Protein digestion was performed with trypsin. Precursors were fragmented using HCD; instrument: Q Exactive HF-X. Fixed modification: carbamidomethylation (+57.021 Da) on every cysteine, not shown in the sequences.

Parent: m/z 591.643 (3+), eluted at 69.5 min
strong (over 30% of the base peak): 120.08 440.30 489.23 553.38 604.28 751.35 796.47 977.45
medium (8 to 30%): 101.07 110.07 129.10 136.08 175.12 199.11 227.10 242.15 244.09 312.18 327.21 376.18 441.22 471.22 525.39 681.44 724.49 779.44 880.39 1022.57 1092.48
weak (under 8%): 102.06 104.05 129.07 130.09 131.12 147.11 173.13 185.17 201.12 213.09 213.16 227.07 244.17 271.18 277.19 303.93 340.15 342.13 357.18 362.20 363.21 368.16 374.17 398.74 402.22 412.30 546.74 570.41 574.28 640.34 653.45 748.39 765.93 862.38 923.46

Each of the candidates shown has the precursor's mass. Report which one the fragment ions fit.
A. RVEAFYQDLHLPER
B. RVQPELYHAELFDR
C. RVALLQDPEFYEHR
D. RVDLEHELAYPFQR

C, RVALLQDPEFYEHR.

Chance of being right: 99%
Annotation: 101.07 -> Imm-Q | 102.06 -> Imm-E | 110.07 -> Imm-H | 120.08 -> b(2)-NH3++ | 136.08 -> Imm-Y | 175.12 -> y(1) | 199.11 -> PE-CO internal | 213.09 -> DP internal | 227.10 -> PE internal | 242.15 -> LQ internal | 244.09 -> QD internal | 277.19 -> b(5)++ | 312.18 -> y(2) | 327.21 -> b(3) | 342.13 -> DPE internal | 357.18 -> LQD internal | 374.17 -> PEF internal | 376.18 -> y(5)++ | 398.74 -> b(7)++ | 412.30 -> a(4) | 440.30 -> b(4) | 441.22 -> y(3) | 489.23 -> y(7)++ | 525.39 -> a(5) | 546.74 -> y(8)++ | 553.38 -> b(5) | 604.28 -> y(4) | 681.44 -> b(6) | 751.35 -> y(5) | 779.44 -> b(7)-NH3 | 796.47 -> b(7) | 862.38 -> y(6)-H2O | 880.39 -> y(6) | 977.45 -> y(7) | 1022.57 -> b(9) | 1092.48 -> y(8)